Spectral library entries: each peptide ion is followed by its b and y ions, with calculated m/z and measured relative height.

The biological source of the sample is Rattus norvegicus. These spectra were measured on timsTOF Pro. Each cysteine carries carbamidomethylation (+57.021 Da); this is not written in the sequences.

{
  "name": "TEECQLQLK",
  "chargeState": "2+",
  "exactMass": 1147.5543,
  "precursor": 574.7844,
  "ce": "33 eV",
  "masses": [260.1969, 231.0975, 520.1708, 918.4713, 501.3395, 761.3134, 360.1401, 629.3981, 789.4287, 1002.4561],
  "heights": [100, 87, 80, 77, 76, 73, 71, 67, 61, 45],
  "ann": ["y2", "b2", "b4", "y7", "y4", "b6", "b3", "y5", "y6", "b8"]
}

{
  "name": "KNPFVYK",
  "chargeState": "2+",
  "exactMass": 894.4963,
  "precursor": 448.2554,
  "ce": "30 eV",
  "masses": [653.3657, 409.2445, 243.1452, 310.1761, 556.3130, 767.4086, 487.2664, 586.3348],
  "heights": [100, 62, 55, 53, 32, 27, 21, 21],
  "ann": ["y5", "y3", "b2", "y2", "y4", "y6", "b4", "b5"]
}

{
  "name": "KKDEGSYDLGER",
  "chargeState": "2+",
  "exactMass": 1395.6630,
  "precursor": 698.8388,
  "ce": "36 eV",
  "masses": [474.2671, 896.4108, 372.2242, 839.3893, 923.4105, 1140.4803, 1268.5753, 1025.4534, 752.3574],
  "heights": [100, 55, 50, 48, 48, 40, 22, 13, 9],
  "ann": ["y4", "y8", "b3", "y7", "b8", "y10", "y11", "y9", "y6"]
}

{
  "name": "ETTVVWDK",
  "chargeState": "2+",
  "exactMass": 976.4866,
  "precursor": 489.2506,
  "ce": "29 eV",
  "masses": [547.2875, 448.2191, 262.1397, 848.4512, 431.2137, 646.3559, 747.4036],
  "heights": [100, 38, 27, 22, 21, 20, 16],
  "ann": ["y4", "y3", "y2", "y7", "b4", "y5", "y6"]
}

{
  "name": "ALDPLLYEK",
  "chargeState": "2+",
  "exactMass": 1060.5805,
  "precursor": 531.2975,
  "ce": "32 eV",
  "masses": [762.4396, 439.2187, 665.3868, 877.4666, 510.2922, 552.3028, 300.1554],
  "heights": [100, 54, 50, 27, 27, 22, 21],
  "ann": ["y6", "y3", "y5", "y7", "b5", "y4", "b3"]
}

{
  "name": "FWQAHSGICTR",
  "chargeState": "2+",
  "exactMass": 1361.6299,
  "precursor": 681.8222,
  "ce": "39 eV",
  "masses": [334.1550, 436.1973, 606.3028, 830.3937, 901.4308, 549.2814, 693.3348, 462.2136, 814.3631, 1029.4894, 670.3096, 533.2507],
  "heights": [100, 79, 68, 66, 66, 59, 47, 42, 38, 32, 23, 17],
  "ann": ["b2", "y3", "y5", "y7", "y8", "y4", "y6", "b3", "b7", "y9", "b5", "b4"]
}

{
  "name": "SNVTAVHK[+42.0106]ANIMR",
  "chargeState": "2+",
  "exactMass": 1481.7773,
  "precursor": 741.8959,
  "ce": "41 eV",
  "masses": [950.5054, 911.4880, 1010.5564, 879.4683, 202.0822, 301.1506, 419.2435, 604.3235, 774.4291, 402.1983, 1177.6324, 709.3628, 533.2864, 572.3038, 1308.6729, 1064.5483, 473.2354, 1182.6412, 306.1594, 1081.5935],
  "heights": [100, 94, 82, 77, 68, 68, 62, 58, 58, 54, 51, 49, 48, 39, 39, 34, 27, 21, 17, 17],
  "ann": ["b9", "y7", "y8", "b8", "b2", "b3", "y3", "y5", "y6", "b4", "b11", "b7", "y4", "b6", "b12", "b10", "b5", "y10", "y2", "y9"]
}

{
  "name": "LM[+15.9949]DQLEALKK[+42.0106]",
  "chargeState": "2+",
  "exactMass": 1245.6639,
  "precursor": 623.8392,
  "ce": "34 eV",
  "masses": [630.3821, 986.5517, 261.1267, 504.2122, 743.4662, 617.2963, 501.3395, 376.1537, 317.2183, 430.3024, 189.1234, 1133.5870, 817.3760, 746.3389, 871.5247, 930.4601],
  "heights": [100, 83, 80, 65, 60, 56, 45, 43, 40, 38, 34, 27, 22, 19, 14, 13],
  "ann": ["y5", "y8", "b2", "b4", "y6", "b5", "y4", "b3", "y2", "y3", "y1", "y9", "b7", "b6", "y7", "b8"]
}

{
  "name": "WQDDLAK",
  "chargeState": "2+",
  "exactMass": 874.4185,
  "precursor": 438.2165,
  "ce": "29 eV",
  "masses": [446.2609, 689.3464, 331.2340, 218.1499, 561.2878, 315.1452, 545.1990, 729.3203],
  "heights": [100, 90, 81, 67, 65, 64, 62, 43],
  "ann": ["y4", "y6", "y3", "y2", "y5", "b2", "b4", "b6"]
}

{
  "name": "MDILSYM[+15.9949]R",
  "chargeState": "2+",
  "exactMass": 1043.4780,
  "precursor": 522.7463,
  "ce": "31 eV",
  "masses": [572.2497, 685.3338, 485.2177, 798.4178, 913.4448],
  "heights": [100, 81, 36, 17, 6],
  "ann": ["y4", "y5", "y3", "y6", "y7"]
}